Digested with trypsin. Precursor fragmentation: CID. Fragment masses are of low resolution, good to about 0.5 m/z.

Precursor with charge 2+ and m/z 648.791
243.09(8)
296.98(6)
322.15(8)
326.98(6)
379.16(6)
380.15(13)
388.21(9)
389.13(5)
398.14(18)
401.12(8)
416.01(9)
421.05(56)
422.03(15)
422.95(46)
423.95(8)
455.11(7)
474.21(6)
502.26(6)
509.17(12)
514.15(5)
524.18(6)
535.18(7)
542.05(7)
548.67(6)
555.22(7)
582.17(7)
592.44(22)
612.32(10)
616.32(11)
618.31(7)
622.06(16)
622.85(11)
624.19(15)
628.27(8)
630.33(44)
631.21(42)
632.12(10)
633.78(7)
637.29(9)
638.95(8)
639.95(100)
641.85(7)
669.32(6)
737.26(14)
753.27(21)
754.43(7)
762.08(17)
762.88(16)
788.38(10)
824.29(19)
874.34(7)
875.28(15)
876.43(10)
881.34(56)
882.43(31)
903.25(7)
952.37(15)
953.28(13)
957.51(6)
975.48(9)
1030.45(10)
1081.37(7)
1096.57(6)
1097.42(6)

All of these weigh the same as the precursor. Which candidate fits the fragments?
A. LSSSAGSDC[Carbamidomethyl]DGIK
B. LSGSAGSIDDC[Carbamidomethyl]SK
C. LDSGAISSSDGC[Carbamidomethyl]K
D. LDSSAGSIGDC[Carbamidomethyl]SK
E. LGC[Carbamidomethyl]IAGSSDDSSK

Final answer: B, LSGSAGSIDDC[Carbamidomethyl]SK. Matching the b and y ions to the spectrum gives 4 for A, 12 for B, 3 for C, 7 for D and 1 for E.

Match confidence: near certain, 99%
Fragment matches:
* 326.98 = b(4)-18
* 388.21 = a(5)
* 398.14 = b(5)-18
* 455.11 = b(6)-18
* 509.17 = y(4)
* 548.67 = y(11)^2+
* 592.44 = y(12)^2+
* 624.19 = y(5)
* 639.95 = parent-18^2+
* 737.26 = y(6)
* 788.38 = b(9)
* 824.29 = y(7)
* 881.34 = y(8)
* 882.43 = y(8) iso1
* 903.25 = b(10)
* 952.37 = y(9)
* 1096.57 = y(11)